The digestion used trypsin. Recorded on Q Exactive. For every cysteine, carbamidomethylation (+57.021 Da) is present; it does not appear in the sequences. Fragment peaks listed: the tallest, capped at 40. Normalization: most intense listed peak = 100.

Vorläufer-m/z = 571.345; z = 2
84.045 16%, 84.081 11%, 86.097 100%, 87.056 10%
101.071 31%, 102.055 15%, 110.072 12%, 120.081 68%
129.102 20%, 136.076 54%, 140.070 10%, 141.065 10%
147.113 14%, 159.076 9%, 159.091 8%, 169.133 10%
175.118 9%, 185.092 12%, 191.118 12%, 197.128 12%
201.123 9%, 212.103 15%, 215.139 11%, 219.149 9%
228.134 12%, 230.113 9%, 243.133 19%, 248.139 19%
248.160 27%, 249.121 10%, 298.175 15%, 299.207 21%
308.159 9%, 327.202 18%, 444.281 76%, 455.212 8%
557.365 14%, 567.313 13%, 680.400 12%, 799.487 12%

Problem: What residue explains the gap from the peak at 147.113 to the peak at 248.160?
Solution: The gap is 101.047, which matches threonine (T), residue mass 101.048.

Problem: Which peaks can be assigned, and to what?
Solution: 147.11 y1 +K, 248.16 y2 +T, 444.28 y4 +PV, 557.37 y5 +I, 799.49 y7 +EL, 230.11 b2 +QT, 129.10 y1-H2O, 212.10 b2-H2O, 455.21 b4-NH3, 567.31 b5-H2O, 680.40 b6-H2O, 101.07 a1, 169.13 internal PV-CO, 197.13 internal PV, 201.12 internal VT, 215.14 internal TI, 243.13 internal IE, 298.18 internal PVT, 84.05 imm E-H2O, 84.08 imm K-NH3, 86.10 imm L/I, 102.06 imm E

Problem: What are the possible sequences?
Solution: {"QTIELIPVTK": "99%"}